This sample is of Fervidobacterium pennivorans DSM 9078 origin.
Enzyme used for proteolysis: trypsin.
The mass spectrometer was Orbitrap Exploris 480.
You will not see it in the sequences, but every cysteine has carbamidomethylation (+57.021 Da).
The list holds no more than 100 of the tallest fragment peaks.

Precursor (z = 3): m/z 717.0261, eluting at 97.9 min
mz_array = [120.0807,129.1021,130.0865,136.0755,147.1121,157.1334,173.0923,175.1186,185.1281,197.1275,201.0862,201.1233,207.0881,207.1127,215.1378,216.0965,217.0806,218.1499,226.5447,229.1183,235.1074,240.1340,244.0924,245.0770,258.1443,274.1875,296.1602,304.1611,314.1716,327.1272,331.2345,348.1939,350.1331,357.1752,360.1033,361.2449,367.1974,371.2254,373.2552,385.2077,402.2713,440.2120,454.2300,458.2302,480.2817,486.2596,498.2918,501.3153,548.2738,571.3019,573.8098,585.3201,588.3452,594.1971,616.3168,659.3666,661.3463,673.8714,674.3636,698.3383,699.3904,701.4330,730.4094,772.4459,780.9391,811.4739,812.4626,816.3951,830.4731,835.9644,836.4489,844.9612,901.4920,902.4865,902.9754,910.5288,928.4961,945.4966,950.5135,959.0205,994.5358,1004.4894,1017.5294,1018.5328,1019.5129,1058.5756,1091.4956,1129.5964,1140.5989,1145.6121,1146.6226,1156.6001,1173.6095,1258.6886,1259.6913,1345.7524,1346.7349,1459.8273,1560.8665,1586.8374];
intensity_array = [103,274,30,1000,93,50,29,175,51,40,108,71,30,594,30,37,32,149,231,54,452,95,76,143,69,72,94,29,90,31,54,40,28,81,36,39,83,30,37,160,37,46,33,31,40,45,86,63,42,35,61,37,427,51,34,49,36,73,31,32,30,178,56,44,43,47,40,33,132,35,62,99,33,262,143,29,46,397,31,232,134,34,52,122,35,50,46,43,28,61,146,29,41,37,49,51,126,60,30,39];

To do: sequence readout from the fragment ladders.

In neutral form, the 3+ precursor at m/z 717.0261 has a mass of 2148.056 Da.

y ladder (C-terminus first), start = water + proton (19.018):
y1 175.1186: +156.1008 = R
y2 274.1875: +99.0689 = V
y3 373.2552: +99.0677 = V
y4 501.3153: +128.0601 = Q
y5 588.3452: +87.0299 = S
y6 701.4330: +113.0878 = L/I
y7 830.4731: +129.0401 = E
y8 945.4966: +115.0235 = D
y9 1058.5756: +113.0790 = L/I
y10 1173.6095: +115.0339 = D
From the last y ion to the intact peptide (MH+): 975.45 = an open gap

b series, reading in from the N-terminus, initial value a proton (1.007):
b2 201.0862: +200.0789 = perhaps A + E (order unknown)
b3 314.1716: +113.0854 = L/I
b4 385.2077: +71.0361 = A
b5 498.2918: +113.0841 = L/I
b6 661.3463: +163.0545 = Y
b ion 1091.4956: +430.1493 = an open gap

Across the two ladders, b 661.3463 to the complement of y 1173.6095: 315.12 = perhaps E + W (order unknown)

Reading, N- to C-terminus: <gap 200.0789>LALY<gap 315.12>DLDELSQVVR (unresolved stretches are given as masses). Each L may be isoleucine.

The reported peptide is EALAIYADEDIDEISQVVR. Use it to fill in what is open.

200.0789: EA, 200.080 by calculation
315.12: ADE, 315.107 by calculation
Total: 2148.059 Da calculated, 2148.056 Da from the precursor.

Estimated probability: 99%
Matched peaks:
ion	m/z
imm(Y)	136.0755
y5	588.3452
y8	945.4966
y6	701.4330
y1	175.1186
b4	385.2077
y7	830.4731
b2	201.0862
b3-H2O	296.1602
b3	314.1716
b5	498.2918
b4-H2O	367.1974
y2	274.1875
y4	501.3153
y9	1058.5756
b10	1091.4956
y10	1173.6095
y7-H2O	812.4626
b5-H2O	480.2817
int(AIY)	348.1939
y3	373.2552
b6	661.3463
int(DED)	360.1033
a2	173.0923
int(YAD)	350.1331